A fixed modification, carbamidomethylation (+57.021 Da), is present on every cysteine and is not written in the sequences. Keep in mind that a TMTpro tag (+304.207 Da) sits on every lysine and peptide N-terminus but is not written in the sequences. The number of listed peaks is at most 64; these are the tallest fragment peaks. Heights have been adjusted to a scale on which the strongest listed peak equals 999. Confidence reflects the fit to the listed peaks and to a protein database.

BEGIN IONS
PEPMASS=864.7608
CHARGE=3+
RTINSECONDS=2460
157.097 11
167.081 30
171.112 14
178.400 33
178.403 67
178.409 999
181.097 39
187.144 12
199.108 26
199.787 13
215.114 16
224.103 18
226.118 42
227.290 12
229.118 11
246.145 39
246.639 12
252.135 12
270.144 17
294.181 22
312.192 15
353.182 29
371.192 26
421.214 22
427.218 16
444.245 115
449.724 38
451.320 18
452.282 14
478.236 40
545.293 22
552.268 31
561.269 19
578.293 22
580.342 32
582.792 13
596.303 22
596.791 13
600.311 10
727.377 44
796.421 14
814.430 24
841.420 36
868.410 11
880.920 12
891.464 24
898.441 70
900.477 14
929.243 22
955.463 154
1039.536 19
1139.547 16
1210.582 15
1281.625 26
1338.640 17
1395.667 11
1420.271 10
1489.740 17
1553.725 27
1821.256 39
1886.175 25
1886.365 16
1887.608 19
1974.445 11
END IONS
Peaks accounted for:
246.145	y2 +LN
444.245	y4 +PT
545.293	y5 +T
814.430	y8 +PTA
1039.536	y10 +PQ
452.282	b1 +F
580.342	b3 +GA
727.377	b4 +M[Oxidation]
841.420	b6 +GG
898.441	b7 +G
955.463	b8 +G
1139.547	b10 +PS
1210.582	b11 +A
1281.625	b12 +A
1338.640	b13 +G
1395.667	b14 +G
1553.725	b16 +GT
229.118	y2-NH3
427.218	y4-NH3
796.421	y8-H2O
891.464	b8-CH4SO
1489.740	b16-CH4SO
252.135	PTA-H2O internal
270.144	PTA internal
294.181	PTL-H2O internal
312.192	PTL internal
371.192	PTAT internal
596.303	PQPTAT internal
Proposed sequence: FGAM[Oxidation]GGGGPSAAGGGTPQPTATPTLN
Confidence: 0.99
PTMs: oxidation on M4
Molecular formula: C104[13C]7H175N29[15N]2O38S
Precursor error: -0.2 ppm
Share of listed intensity explained: 33%
Protein: AT-rich interactive domain-containing protein 1A (ARID1A, O14497)
Neutral mass: 2591.261 Da
Specificity: one end was not made by the enzyme

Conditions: Organism: Homo sapiens. Sample conditions: strain: HCT116; material: cell lysate; extract: soluble fraction after 48-58 °C heat gradient; multiplexed treatments: water control, O-acetyl-ADP-ribose, ADP-ribose, nicotinamide, NAD, AMP (1 mM each). Digestion enzyme: trypsin. Note that the data were acquired on Orbitrap Fusion Lumos with HCD fragmentation.